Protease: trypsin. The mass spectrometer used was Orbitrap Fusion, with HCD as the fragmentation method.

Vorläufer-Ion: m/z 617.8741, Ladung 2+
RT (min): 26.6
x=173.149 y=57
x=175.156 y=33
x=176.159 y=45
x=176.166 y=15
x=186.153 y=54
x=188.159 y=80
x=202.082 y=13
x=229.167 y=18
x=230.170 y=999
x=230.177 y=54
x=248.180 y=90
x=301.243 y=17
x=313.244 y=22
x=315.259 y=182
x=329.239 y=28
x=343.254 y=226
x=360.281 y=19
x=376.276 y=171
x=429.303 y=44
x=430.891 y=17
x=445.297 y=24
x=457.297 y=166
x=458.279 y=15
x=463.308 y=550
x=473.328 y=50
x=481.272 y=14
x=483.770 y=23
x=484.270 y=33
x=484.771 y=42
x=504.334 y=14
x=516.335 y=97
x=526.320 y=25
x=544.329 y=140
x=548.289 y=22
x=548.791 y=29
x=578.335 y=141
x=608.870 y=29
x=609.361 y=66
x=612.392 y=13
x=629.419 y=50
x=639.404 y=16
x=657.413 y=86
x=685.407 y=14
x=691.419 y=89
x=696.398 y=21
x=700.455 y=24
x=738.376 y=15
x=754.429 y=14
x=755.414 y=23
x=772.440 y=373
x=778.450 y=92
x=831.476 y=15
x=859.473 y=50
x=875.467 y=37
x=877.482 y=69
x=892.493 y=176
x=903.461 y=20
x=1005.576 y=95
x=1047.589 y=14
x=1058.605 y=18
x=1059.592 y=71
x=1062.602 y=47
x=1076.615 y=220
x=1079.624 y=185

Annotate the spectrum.
mz,ion
376.276,y1
463.308,y2
578.335,y3
691.419,y4
778.450,y5
892.493,y6
343.254,b1
457.297,b2
544.329,b3
657.413,b4
772.440,b5
859.473,b6
445.297,y2-H2O
875.467,y6-NH3
526.320,b3-H2O
639.404,b4-H2O
754.429,b5-H2O
755.414,b5-NH3
315.259,a1
429.303,a2
516.335,a3
629.419,a4
831.476,a6
608.870,precursor-H2O++
609.361,precursor-NH3++
202.082,int. NS
230.170,intact tag

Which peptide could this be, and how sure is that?
  [TMT6plex]-LNSLDSK[TMT6plex] (0.99)

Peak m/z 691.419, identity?
Assignment for m/z 691.419: y4, i.e. the last 4 residues (LDSK), charge 1+.

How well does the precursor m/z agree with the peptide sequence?
The m/z should be 617.8740 in theory, so the error is +0.2 ppm.